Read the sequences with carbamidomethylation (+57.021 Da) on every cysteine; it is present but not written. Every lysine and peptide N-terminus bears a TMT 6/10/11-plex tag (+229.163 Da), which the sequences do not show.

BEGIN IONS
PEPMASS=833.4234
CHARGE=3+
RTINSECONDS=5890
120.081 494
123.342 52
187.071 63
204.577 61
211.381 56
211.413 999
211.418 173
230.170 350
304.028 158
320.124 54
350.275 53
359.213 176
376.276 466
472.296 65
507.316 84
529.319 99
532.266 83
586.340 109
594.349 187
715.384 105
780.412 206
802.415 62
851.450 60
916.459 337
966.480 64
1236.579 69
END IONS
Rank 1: ELGGESNFGDALLDAGESMK (high)
Modifications: only the fixed ones | Theoretical neutral mass: 2497.2412 Da | Explained intensity: 64% | Cleavages seen: 13 of 19 | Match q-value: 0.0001 | Precursor neutral mass: 2497.248 Da | Order not shown by the fragments: F8-L13, G16-E17
Interpreted peaks: imm(F) (120.081), y(1) (376.276), whole tag (230.170), b(7) (916.459), y(5) (780.412), y(3) (594.349), b(1) (359.213), b(4) (586.340), b(5) (715.384), b(3) (529.319), y(2) (507.316), b(2) (472.296), y(7) (966.480), internal-GE (187.071), b(6) (802.415), y(6) (851.450), internal-FGD (320.124)

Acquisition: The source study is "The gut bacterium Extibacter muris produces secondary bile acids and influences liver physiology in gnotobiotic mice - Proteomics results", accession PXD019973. Derived from Mus musculus. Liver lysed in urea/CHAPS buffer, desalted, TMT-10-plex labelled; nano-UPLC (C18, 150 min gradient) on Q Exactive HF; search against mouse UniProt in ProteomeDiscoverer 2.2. The peptides result from digestion with trypsin. Run on Q Exactive HF.